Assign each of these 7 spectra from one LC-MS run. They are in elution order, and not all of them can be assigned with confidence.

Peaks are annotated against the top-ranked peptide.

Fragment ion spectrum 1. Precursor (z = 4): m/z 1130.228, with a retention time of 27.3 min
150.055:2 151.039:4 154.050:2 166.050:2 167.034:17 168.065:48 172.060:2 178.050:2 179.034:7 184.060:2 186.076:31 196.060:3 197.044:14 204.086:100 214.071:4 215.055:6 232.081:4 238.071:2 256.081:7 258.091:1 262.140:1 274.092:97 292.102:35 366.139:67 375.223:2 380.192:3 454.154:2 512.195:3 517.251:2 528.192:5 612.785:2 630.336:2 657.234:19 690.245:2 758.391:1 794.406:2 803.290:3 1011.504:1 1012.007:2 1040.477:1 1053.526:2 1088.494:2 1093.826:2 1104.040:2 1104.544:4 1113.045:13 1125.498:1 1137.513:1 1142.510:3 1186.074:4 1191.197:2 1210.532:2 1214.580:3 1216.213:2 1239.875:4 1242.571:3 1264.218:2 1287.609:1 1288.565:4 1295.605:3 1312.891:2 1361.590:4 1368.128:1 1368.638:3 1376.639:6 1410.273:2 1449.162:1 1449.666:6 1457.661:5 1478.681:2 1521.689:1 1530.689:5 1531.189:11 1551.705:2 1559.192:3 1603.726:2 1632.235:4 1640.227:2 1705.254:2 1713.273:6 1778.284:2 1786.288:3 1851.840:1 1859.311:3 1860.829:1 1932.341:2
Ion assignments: y2 = 262.140, y3 = 375.223, y7 = 794.406, b3 = 380.192, b4 = 517.251, b5 = 630.336, b6 = 758.391, oxonium HexNAc-2H2O = 168.065, oxonium HexNAc-H2O = 186.076, oxonium HexNAc = 204.086, oxonium NeuAc-H2O = 274.092, oxonium NeuAc = 292.102, oxonium HexHexNAc = 366.139, oxonium Hex2HexNAc = 528.192, oxonium HexHexNAcNeuAc = 657.234, Y0²⁺ = 1011.504, Y1²⁺ = 1113.045, Y2²⁺ = 1214.580, Y3²⁺ = 1295.605, Y4²⁺ = 1376.639, Y5²⁺ = 1457.661, Y0²⁺ M+1 = 1012.007
Best candidate: ELHHLQEQNVSNAFLDK with an N-glycan of about 2496 Da, composition not settled (0.90)

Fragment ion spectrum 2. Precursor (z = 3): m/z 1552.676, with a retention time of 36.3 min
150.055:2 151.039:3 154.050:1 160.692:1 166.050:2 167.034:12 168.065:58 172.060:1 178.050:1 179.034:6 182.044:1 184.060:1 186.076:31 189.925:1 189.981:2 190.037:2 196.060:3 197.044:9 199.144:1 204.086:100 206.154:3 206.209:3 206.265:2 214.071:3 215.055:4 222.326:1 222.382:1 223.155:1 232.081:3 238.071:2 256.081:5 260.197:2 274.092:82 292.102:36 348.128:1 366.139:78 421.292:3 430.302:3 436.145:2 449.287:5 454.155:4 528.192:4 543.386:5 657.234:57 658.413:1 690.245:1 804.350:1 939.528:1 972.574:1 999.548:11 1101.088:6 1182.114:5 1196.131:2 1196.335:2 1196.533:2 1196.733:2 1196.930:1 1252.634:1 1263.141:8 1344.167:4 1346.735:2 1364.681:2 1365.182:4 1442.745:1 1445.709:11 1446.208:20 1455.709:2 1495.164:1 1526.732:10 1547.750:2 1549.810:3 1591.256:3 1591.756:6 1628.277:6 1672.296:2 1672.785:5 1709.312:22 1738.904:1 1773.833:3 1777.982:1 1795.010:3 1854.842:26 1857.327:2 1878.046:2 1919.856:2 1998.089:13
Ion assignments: y2 = 260.197, y4 = 430.302, y5 = 543.386, y6 = 658.413, y9 = 972.574, y12 = 1346.735, b2 = 199.144, b4 = 449.287, b11 = 1252.634, a4 = 421.292, oxonium HexNAc-2H2O = 168.065, oxonium HexNAc-H2O = 186.076, oxonium HexNAc = 204.086, oxonium NeuAc-H2O = 274.092, oxonium NeuAc = 292.102, oxonium HexHexNAc = 366.139, oxonium Hex2HexNAc = 528.192, oxonium HexHexNAcNeuAc = 657.234, Y1²⁺ = 999.548, Y2²⁺ = 1101.088, Y3²⁺ = 1182.114, Y4²⁺ = 1263.141, Y5²⁺ = 1344.167, Y0 = 1795.010, Y1 = 1998.089
Best candidate: VVLHPN(+2861.00)YSQVDIGLIK (0.90)
Chemical formula: C192H311N29O102 | Intensity explained: 69% | Cleavages seen: 7 of 15

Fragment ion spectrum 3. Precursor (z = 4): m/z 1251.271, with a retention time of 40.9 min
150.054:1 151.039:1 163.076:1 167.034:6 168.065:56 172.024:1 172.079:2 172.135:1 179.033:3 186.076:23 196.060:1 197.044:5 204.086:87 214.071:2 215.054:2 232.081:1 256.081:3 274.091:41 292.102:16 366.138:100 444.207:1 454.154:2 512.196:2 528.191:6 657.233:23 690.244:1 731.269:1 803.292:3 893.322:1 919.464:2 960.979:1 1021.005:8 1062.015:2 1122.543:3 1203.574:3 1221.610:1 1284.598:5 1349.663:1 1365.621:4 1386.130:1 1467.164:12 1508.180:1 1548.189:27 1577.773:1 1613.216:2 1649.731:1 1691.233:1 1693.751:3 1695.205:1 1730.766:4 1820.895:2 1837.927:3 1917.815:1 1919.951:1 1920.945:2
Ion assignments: none made
Best candidate: unidentified

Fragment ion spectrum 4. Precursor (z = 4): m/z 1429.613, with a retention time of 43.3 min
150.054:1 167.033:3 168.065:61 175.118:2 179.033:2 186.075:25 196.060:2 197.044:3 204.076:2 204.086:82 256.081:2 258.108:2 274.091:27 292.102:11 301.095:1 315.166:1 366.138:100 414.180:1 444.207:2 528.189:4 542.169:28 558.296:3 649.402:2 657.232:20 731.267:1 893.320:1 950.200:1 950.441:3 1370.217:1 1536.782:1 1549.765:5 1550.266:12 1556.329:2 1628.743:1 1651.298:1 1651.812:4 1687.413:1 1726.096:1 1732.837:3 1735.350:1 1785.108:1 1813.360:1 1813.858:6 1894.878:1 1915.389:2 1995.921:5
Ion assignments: none made
Best candidate: no reliable match

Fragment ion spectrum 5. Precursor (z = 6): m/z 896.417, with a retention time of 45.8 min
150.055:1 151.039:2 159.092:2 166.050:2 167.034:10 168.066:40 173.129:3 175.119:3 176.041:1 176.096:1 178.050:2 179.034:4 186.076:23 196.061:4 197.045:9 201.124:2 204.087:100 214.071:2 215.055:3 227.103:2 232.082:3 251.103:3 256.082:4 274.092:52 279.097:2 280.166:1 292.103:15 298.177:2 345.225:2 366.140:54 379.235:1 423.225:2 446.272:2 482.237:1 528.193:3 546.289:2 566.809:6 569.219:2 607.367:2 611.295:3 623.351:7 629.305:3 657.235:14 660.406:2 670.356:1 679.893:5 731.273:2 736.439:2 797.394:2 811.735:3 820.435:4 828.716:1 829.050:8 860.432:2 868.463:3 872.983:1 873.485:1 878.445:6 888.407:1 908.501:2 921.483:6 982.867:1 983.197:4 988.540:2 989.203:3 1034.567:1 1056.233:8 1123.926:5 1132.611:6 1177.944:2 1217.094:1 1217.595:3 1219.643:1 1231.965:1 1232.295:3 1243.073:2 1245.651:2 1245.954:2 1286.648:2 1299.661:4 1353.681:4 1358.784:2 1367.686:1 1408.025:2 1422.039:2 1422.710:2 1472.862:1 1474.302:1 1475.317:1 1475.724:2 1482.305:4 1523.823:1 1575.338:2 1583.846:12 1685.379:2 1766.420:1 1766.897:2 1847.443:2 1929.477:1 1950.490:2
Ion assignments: y1 = 175.119, y3 = 345.225, y4 = 446.272, y6 = 660.406, y7 = 820.435, y8 = 921.483, y9 = 1034.567, y11 = 1219.643, b2 = 201.124, b5 = 607.367, b10 = 1132.611, b10²⁺ = 566.809, b11²⁺ = 623.351, b12 = 1358.784, b12²⁺ = 679.893, b13²⁺ = 736.439, b16²⁺ = 872.983, b17²⁺ = 908.501, y14-NH3 = 1475.724, a2 = 173.129, oxonium HexNAc-2H2O = 168.066, oxonium HexNAc-H2O = 186.076, oxonium HexNAc = 204.087, oxonium NeuAc-H2O = 274.092, oxonium NeuAc = 292.103, oxonium HexHexNAc = 366.140, oxonium Hex2HexNAc = 528.193, oxonium HexHexNAcNeuAc = 657.235, Y0³⁺ = 988.540, Y1³⁺ = 1056.233, Y2³⁺ = 1123.926, Y3³⁺ = 1177.944, Y4³⁺ = 1231.965, Y0²⁺ = 1482.305, Y1²⁺ = 1583.846, Y2²⁺ = 1685.379, Y3²⁺ = 1766.420, Y4²⁺ = 1847.443, b16²⁺ M+1 = 873.485, Y4³⁺ M+1 = 1232.295
Best candidate: LSLHRPALEDLLLGSEAN(+2407.85)LTC(+57.02)TLTGLR at M+2 (0.90)
Chemical formula: C220H368N44O107S | Intensity explained: 73% | Cleavages seen: 15 of 26

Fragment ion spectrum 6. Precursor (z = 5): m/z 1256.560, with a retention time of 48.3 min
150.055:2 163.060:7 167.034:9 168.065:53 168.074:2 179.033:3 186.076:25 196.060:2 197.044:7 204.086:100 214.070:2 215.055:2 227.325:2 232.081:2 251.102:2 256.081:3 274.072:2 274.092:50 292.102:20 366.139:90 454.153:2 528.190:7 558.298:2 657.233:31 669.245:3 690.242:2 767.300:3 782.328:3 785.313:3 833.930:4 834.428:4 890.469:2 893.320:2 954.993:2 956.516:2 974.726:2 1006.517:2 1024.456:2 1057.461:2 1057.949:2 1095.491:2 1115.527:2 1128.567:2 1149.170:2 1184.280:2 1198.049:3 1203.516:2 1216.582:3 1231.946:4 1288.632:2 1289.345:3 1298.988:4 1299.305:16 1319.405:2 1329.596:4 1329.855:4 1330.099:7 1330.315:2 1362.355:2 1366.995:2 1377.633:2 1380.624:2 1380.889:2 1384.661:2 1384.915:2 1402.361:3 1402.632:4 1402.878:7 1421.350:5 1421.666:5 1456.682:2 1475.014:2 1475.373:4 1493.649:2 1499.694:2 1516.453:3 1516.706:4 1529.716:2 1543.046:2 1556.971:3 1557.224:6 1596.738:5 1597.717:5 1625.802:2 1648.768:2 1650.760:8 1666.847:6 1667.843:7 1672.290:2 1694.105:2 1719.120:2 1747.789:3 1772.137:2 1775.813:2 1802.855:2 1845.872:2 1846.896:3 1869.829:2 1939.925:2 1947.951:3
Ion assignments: none made
Best candidate: none found

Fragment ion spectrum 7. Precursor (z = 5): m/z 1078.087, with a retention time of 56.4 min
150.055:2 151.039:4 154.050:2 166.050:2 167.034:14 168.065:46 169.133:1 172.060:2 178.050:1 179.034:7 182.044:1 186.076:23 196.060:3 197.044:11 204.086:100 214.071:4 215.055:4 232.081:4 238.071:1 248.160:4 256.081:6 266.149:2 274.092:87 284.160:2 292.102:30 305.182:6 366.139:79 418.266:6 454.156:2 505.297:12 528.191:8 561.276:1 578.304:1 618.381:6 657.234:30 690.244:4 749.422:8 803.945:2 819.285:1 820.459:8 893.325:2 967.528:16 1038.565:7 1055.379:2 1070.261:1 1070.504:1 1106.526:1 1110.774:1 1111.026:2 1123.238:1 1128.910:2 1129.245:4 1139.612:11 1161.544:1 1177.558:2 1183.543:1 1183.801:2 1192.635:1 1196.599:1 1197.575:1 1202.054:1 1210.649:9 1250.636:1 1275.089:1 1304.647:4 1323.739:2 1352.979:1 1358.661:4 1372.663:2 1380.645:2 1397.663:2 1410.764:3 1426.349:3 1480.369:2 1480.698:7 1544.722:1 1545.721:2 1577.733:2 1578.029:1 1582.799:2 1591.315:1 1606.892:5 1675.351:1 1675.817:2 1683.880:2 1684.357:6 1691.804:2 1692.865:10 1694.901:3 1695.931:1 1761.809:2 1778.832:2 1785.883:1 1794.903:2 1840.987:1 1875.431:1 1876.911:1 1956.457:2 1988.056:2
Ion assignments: y2 = 248.160, y3 = 305.182, y4 = 418.266, y5 = 505.297, y6 = 618.381, y7 = 749.422, y8 = 820.459, y9 = 967.528, y10 = 1038.565, y11 = 1139.612, y12 = 1210.649, y13 = 1323.739, y14 = 1410.764, y16 = 1606.892, y16²⁺ = 803.945, y18 = 1840.987, y19 = 1988.056, b5 = 578.304, y12-H2O = 1192.635, y24-NH3²⁺ = 1250.636, b5-NH3 = 561.276, b11-NH3 = 1177.558, oxonium HexNAc-2H2O = 168.065, oxonium HexNAc-H2O = 186.076, oxonium HexNAc = 204.086, oxonium NeuAc-H2O = 274.092, oxonium NeuAc = 292.102, oxonium HexHexNAc = 366.139, oxonium Hex2HexNAc = 528.191, oxonium HexHexNAcNeuAc = 657.234, Y1³⁺ = 1128.910, Y2³⁺ = 1196.599, Y4³⁺ = 1304.647, Y5³⁺ = 1358.661, Y0²⁺ = 1591.315, Y1²⁺ = 1692.865, Y3²⁺ = 1875.431, Y4²⁺ = 1956.457, internal-SPV-H2O = 266.149, internal-SPV = 284.160, Y1³⁺ M+1 = 1129.245
Best candidate: QLAHQSN(+2204.77)STNIFFSPVSIATAFAMLSLGTK (0.90)
Chemical formula: C227H361N43O104S | Intensity explained: 79% | Cleavages seen: 17 of 29

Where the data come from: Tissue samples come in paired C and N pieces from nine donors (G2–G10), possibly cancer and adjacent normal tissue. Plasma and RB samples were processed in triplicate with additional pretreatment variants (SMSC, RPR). Digested with trypsin. Note that fragmentation was by HCD.